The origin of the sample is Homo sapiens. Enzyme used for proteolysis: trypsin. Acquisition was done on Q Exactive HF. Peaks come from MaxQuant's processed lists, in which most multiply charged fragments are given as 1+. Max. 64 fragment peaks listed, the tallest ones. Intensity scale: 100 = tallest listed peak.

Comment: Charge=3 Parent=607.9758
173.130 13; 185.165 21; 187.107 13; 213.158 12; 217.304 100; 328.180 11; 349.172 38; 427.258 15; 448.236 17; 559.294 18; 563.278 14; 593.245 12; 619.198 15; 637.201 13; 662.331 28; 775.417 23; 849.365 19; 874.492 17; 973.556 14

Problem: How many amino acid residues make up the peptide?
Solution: 17 residues.

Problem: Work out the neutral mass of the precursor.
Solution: (m/z − 1.00728) × 3 = 1820.906 Da.

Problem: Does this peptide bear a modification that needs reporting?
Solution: Yes. Mods: oxidation on M2.

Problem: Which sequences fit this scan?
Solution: SM(ox)ESADLVVVLVDVSDK
Confidence: 0.99

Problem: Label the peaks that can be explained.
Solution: 349.172 [y(3)], 662.331 [y(6)], 775.417 [y(7)], 185.165 [internal LV-CO], 849.365 [b(8)], 448.236 [y(4)], 874.492 [y(8)], 427.258 [internal DLVV], 619.198 [b(6)-H2O], 563.278 [y(5)], 973.556 [y(9)], 187.107 [internal VS], 637.201 [b(6)], 213.158 [internal LV]

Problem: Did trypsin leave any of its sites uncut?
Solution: Zero missed sites.

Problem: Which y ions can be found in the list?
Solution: y3, y4, y5, y6, y7, y8 and y9.